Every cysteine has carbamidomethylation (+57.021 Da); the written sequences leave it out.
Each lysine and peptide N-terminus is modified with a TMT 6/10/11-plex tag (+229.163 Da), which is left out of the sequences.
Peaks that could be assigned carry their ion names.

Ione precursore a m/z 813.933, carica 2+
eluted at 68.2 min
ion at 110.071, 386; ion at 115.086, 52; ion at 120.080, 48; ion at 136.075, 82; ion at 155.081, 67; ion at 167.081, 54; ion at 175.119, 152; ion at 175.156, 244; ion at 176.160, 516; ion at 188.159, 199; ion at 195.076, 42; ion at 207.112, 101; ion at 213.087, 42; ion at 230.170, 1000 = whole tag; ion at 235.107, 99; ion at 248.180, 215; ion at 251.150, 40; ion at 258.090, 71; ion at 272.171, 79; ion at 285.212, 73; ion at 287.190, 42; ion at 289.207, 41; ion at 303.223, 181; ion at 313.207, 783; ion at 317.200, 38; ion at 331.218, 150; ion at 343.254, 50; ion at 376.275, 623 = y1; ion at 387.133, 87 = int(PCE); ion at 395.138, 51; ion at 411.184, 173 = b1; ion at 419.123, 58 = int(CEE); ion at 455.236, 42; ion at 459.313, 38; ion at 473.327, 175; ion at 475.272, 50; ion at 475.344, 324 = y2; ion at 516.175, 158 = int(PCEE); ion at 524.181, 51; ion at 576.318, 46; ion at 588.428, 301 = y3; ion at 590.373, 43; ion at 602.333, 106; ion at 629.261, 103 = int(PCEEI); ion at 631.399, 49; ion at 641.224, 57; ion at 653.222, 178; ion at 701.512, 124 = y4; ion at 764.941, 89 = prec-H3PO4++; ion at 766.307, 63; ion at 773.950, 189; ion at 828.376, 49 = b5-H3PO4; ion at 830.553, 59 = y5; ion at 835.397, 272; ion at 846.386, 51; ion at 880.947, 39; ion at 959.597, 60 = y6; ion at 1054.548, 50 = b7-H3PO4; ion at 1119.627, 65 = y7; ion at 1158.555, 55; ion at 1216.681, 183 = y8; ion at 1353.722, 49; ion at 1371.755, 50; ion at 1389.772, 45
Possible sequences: {"T[+79.9663]PCEEILVK": 0.99}
Modified residues: phosphorylation on T1; Backbone bonds with an ion: 8 of 8; From protein: Filamin-A (FLNA, P21333); Position in protein: 2599-2607; Taxon: Homo sapiens; Precursor neutral mass: 1625.851 Da; Stretches of unproven order: none

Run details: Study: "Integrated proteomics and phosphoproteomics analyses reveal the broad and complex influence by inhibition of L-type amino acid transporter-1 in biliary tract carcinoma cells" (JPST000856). The specimen is from Homo sapiens. The sample: strain: KKU-213; material: biliary tract cancer cells; extract: IMAC phosphopeptide enrichment. Digestion enzyme: trypsin. Measurements were performed with Q Exactive as the instrument.